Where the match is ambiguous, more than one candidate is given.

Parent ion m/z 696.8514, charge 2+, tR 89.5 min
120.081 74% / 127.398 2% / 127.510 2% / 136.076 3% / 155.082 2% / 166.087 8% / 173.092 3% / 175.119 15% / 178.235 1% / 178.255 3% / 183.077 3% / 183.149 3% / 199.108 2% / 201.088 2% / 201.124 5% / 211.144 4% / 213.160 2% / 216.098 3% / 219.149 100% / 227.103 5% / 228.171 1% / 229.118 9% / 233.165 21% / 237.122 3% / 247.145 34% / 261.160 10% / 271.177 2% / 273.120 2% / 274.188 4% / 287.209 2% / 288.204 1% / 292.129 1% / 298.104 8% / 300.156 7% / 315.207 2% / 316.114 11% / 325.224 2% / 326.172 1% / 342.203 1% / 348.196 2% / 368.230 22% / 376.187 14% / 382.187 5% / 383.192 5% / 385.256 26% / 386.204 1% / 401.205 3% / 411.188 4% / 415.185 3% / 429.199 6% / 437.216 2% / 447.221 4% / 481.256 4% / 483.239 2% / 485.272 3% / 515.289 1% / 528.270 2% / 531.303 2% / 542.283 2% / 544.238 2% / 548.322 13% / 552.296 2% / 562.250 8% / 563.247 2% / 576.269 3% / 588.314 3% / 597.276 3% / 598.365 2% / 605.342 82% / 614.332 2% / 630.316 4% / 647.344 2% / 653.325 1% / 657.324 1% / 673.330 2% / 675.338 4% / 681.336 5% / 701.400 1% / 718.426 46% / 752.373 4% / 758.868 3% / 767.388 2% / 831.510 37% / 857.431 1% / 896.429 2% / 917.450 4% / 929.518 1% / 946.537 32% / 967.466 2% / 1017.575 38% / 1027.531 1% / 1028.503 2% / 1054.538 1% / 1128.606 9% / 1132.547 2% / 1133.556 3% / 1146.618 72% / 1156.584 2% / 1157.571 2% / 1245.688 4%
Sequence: FLSQPFHVAEAF
Conf.: 45%
Assigned peaks: immonium F 120.081; y(1) 166.087; a(2) 233.165; y(2) 237.122; b(2) 261.160; b(3) 348.196; y(6) 673.330; b(7) 857.431; y(8) 917.450; b(9) 1027.531; y(9)-NH3 1028.503; y(10) 1132.547; y(10) iso1 1133.556; b(10) 1156.584

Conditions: Organism of origin: Moorella thermoacetica ATCC 39073. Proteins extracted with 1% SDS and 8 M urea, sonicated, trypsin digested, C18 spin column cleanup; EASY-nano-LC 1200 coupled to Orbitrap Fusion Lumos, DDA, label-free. Conditions of this sample: strain: ATCC 39073. Digestion: trypsin. Mass spectrometer: Orbitrap Fusion Lumos. Fragmentation method: HCD.